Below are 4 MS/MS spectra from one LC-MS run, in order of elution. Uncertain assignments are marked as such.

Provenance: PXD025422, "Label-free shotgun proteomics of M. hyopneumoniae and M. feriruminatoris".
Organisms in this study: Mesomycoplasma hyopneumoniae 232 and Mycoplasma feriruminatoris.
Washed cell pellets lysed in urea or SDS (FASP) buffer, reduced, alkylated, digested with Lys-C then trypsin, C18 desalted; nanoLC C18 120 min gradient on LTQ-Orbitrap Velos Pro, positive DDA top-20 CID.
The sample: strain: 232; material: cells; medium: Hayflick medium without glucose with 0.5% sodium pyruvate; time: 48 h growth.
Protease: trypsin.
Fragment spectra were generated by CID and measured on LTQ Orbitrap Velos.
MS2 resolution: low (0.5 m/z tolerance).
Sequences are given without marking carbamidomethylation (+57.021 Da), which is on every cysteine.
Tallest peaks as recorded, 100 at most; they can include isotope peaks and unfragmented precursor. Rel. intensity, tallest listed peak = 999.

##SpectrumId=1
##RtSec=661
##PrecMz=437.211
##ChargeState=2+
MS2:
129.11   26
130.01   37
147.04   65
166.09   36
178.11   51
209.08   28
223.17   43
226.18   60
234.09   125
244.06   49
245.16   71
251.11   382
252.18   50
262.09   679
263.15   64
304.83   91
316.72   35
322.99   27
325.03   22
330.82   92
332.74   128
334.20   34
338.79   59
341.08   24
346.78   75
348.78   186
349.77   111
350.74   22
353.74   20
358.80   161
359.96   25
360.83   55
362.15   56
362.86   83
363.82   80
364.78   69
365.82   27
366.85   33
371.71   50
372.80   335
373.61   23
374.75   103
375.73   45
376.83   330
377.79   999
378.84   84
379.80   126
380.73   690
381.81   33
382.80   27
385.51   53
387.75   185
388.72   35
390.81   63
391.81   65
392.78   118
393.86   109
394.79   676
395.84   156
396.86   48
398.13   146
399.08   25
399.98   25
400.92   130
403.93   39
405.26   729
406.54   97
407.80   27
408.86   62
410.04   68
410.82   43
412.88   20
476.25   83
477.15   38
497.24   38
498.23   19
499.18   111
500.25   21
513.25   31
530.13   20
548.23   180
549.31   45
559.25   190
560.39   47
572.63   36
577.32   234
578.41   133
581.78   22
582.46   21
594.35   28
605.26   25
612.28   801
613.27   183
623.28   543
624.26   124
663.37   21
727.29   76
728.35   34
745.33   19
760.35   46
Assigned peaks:
- y1-H2O, 129.11
- y1-NH3, 130.01
- y1, 147.04
- a2, 223.17
- y2-H2O, 244.06
- b2, 251.11
- y2, 262.09
- y6(2+), 380.73
- b3, 398.13
- b3 isotope, 399.08
- y4, 476.25
- b4, 497.24
- y5-H2O, 605.26
- b5, 612.28
- b5 isotope, 613.27
- y5, 623.28
- y5 isotope, 624.26
- b6, 727.29
- b6 isotope, 728.35
- y6, 760.35
Peptide call: LHM[Oxidation]VDDK (99%)
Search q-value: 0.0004; Protein's organism: Mesomycoplasma hyopneumoniae

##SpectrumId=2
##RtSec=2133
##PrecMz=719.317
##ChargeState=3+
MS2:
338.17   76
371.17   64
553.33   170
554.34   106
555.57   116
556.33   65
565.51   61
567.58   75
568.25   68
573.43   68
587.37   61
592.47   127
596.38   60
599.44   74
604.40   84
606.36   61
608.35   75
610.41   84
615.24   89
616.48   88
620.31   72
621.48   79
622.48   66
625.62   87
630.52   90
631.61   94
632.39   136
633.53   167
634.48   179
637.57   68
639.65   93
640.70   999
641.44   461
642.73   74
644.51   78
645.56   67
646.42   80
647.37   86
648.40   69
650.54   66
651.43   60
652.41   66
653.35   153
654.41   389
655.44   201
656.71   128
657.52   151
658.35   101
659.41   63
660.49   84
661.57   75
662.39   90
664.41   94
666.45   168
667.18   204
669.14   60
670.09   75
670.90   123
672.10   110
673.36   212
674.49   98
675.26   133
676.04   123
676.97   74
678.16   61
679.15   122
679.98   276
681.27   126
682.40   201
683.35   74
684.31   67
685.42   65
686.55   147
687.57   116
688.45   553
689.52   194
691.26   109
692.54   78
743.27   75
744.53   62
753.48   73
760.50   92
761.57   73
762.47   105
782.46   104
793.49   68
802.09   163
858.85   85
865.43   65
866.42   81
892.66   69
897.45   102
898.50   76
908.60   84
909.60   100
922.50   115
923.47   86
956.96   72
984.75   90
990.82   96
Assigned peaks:
- y2, 338.17
- b3, 371.17
- y4, 553.33
- b10(2+), 630.52
- b5, 632.39
- y5, 654.41
- y5 isotope, 655.44
- b6, 760.50
- y6, 782.46
- y7, 897.45
Peptide call: NQQNFQQN[Deamidated]QQN[Deamidated]QTSQYR (10%); alternatively N[Deamidated]QQNFQQNQQN[Deamidated]QTSQYR (10%); alternatively NQQN[Deamidated]FQQNQQN[Deamidated]QTSQYR (5%); alternatively NQQNFQQNQQ[Deamidated]N[Deamidated]QTSQYR (5%)

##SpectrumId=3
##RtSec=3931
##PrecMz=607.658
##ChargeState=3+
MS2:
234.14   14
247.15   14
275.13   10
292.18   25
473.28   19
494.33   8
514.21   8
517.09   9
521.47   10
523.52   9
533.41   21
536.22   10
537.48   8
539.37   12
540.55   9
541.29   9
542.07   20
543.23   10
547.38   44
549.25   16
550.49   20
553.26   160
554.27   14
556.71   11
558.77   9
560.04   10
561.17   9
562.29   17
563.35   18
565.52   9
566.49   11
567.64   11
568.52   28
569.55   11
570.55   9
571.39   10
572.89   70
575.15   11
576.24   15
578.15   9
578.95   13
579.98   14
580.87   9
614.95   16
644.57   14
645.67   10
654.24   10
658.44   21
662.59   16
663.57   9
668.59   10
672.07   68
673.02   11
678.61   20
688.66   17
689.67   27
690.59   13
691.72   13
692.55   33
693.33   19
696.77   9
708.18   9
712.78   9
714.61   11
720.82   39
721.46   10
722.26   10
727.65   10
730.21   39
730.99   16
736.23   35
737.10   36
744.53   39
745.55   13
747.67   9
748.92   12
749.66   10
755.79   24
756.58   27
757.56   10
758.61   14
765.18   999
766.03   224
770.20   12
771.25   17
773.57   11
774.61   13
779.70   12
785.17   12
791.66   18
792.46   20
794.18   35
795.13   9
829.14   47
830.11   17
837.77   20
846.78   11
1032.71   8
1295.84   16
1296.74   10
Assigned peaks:
- b2, 292.18
- y5, 533.41
- y15(3+), 553.26
- y12(2+), 672.07
- b13(2+), 744.53
- y14(2+), 765.18
- b14(2+), 794.18
Peptide call: YKGENPRAELESLVSK as its M+1 isotope (98%)
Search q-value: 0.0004; Protein's organism: Mesomycoplasma hyopneumoniae

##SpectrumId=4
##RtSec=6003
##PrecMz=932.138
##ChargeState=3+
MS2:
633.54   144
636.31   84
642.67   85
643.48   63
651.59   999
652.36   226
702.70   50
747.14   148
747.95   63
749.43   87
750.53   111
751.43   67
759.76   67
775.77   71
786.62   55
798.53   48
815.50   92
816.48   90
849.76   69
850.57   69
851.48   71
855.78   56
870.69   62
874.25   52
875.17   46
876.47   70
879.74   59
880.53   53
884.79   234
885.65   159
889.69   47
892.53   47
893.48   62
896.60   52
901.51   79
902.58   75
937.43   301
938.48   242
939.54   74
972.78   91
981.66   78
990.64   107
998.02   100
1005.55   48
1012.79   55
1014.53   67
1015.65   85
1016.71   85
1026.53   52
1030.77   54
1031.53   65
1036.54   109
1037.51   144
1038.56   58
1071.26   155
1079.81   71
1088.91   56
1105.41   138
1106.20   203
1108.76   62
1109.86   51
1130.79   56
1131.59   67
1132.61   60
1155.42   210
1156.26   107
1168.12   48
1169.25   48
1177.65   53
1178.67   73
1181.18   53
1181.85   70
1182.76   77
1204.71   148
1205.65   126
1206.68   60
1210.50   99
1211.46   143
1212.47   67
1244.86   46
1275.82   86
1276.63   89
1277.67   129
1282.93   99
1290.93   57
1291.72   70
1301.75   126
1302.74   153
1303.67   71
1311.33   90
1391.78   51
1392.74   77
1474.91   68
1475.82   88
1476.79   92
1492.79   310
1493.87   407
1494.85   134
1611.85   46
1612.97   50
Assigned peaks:
- y5, 636.31
- y12(2+), 651.59
- y6, 749.43
- y14-H2O(2+), 750.53
- y7, 850.57
- y8, 937.43
- b10, 1031.53
- y9, 1036.54
- b21-H2O(2+), 1071.26
- b11, 1178.67
- y11, 1204.71
- y11 isotope, 1205.65
- b23(2+), 1210.50
- b12, 1277.67
- y24(2+), 1291.72
- y12, 1301.75
- b13, 1392.74
- b14, 1493.87
- b14 isotope, 1494.85
Peptide call: VIGFGQN[Deamidated]VTNFVDTPPAVSTINFEAR (35%); alternatively VIGFGQNVTN[Deamidated]FVDTPPAVSTINFEAR (30%); alternatively VIGFGQ[Deamidated]NVTNFVDTPPAVSTINFEAR (10%); alternatively VIGFGQNVTNFVDTPPAVSTIN[Deamidated]FEAR (10%)
Protein's organism: Mesomycoplasma hyopneumoniae